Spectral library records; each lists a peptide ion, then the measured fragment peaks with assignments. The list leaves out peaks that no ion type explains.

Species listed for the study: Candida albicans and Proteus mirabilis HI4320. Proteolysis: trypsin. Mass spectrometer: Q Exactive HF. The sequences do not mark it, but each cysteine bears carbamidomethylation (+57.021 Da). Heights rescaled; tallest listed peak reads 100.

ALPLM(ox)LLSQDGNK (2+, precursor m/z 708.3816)
  129.102 ... 99 y1-H2O
  147.113 ... 37 y1
  157.134 ... 80 a2
  185.129 ... 42 b2
  318.179 ... 41 y3
  358.181 ... 100 internal PLM(ox)
  433.204 ... 38 y4
  471.261 ... 45 internal LPLM(ox)
  648.292 ... 71 y6
  761.379 ... 53 y7
  856.459 ... 33 y8-H2O
  874.457 ... 46 y8
  957.494 ... 43 y9-CH4SO
  1021.484 ... 33 y9
Probability: 0.99

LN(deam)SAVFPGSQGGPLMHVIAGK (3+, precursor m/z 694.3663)
  120.081 ... 100 immonium F
  129.102 ... 58 y1-H2O
  130.087 ... 26 y1-NH3
  147.113 ... 34 y1
  186.124 ... 15 y2-H2O
  201.125 ... 9 a2
  204.134 ... 64 y2
  229.119 ... 22 b2
  242.114 ... 23 internal PGS
  256.094 ... 68 internal N(deam)SA-H2O
  258.145 ... 25 y3-NH3
  274.103 ... 66 internal N(deam)SA
  275.172 ... 78 y3
  298.143 ... 12 b3-H2O
  316.154 ... 12 b3
  369.178 ... 26 b4-H2O
  373.174 ... 45 internal N(deam)SAV
  388.256 ... 59 y4
  458.262 ... 21 a5
  486.254 ... 10 b5
  487.324 ... 27 y5
  578.312 ... 9 internal PLMHV
  624.385 ... 46 y6
  691.394 ... 9 internal PLMHVI
  724.885 ... 13 y15²⁺
  755.429 ... 21 y7
  965.556 ... 12 y9
  1022.578 ... 9 y10
  1079.590 ... 33 y11
  1351.719 ... 15 y14
  1448.755 ... 16 y15
Probability: 0.98

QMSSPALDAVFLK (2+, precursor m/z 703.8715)
  120.081 ... 100 immonium F
  129.102 ... 34 y1-H2O
  130.087 ... 23 y1-NH3
  147.113 ... 31 y1
  232.112 ... 29 a2
  243.080 ... 17 b2-NH3
  260.106 ... 24 b2
  260.198 ... 29 y2
  282.180 ... 14 internal PAL
  286.140 ... 20 internal DAV
  300.157 ... 19 internal ALD
  397.207 ... 35 internal PALD
  407.263 ... 27 y3
  577.373 ... 30 y5
  692.396 ... 25 y6
  883.396 ... 21 b9-H2O
  973.571 ... 28 y9
Probability: 0.99

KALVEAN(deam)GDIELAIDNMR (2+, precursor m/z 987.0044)
  175.119 ... 30 y1
  183.114 ... 14 b2-NH3
  185.129 ... 20 internal AL
  185.165 ... 26 internal LV-CO
  200.140 ... 18 b2
  201.122 ... 22 internal VE-CO
  213.160 ... 20 internal LV
  229.117 ... 17 internal VE
  285.228 ... 14 a3
  295.213 ... 29 b3-H2O
  296.196 ... 12 b3-NH3
  313.223 ... 33 b3
  384.297 ... 29 a4
  412.292 ... 44 b4
  413.237 ... 12 internal ALVE
  420.202 ... 100 y3
  535.230 ... 21 y4
  541.329 ... 20 b5
  612.373 ... 14 b6
  719.355 ... 13 y6
  727.395 ... 11 b7
  832.432 ... 25 y7
  961.463 ... 13 y8
  1074.558 ... 39 y9
  1246.619 ... 64 y11
  1361.634 ... 52 y12
  1432.656 ... 34 y13
  1433.669 ... 34 y13 iso1
  1561.700 ... 39 y14
Probability: 0.99